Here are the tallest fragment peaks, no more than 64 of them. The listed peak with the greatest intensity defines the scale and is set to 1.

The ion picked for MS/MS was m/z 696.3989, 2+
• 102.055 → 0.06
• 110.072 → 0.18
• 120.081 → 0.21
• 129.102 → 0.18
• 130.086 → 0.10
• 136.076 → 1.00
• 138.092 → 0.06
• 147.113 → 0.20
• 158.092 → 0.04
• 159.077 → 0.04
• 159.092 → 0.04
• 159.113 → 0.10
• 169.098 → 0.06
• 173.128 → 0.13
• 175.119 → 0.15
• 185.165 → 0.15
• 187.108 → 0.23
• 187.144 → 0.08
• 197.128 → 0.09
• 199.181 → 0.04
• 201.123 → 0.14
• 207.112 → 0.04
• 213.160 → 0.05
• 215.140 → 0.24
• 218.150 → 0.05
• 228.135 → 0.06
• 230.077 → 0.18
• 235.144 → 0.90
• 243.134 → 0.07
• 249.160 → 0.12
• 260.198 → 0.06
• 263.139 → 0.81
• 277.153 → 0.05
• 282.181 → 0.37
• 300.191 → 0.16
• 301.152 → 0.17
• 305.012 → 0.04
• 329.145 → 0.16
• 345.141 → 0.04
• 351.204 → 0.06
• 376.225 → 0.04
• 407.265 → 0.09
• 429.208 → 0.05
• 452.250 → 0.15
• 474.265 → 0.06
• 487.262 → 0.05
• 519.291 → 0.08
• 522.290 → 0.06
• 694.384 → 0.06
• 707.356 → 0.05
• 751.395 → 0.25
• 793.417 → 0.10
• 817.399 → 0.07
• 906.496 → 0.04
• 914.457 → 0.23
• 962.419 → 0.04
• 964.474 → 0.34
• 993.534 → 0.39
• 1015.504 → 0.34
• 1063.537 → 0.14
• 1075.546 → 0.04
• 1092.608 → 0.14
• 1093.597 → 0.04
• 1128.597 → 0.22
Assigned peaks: 147.113 = y1 | 218.150 = y2 | 452.250 = y4 | 793.417 = y7 | 906.496 = y8 | 993.534 = y9 | 1092.608 = y10 | 187.108 = b2 | 300.191 = b3 | 129.102 = y1-H2O | 130.086 = y1-NH3 | 201.123 = y2-NH3 | 169.098 = b2-H2O | 282.181 = b3-H2O | 159.113 = a2 | 429.208 = SINN internal | 120.081 = Imm-F
Call: VSIVSINNISFAK
Estimated probability: 0.99
Runners-up: nothing close
Modified residues: none | Theoretical neutral mass: 1390.7820 Da | Matched intensity: 27% | Backbone bonds with an ion: 8 of 12 | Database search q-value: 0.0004 | From protein: HTH-type transcriptional regulator GanR (ganR, O07008) | Stretches of unproven order: V1-S2, N7-I9, S10-F11

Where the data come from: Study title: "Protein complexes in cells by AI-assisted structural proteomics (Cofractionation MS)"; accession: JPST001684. Taxonomy: Bacillus subtilis subsp. subtilis str. 168. Experimental condition: strain: 168. Proteolysis was carried out with trypsin. Recorded on Q Exactive.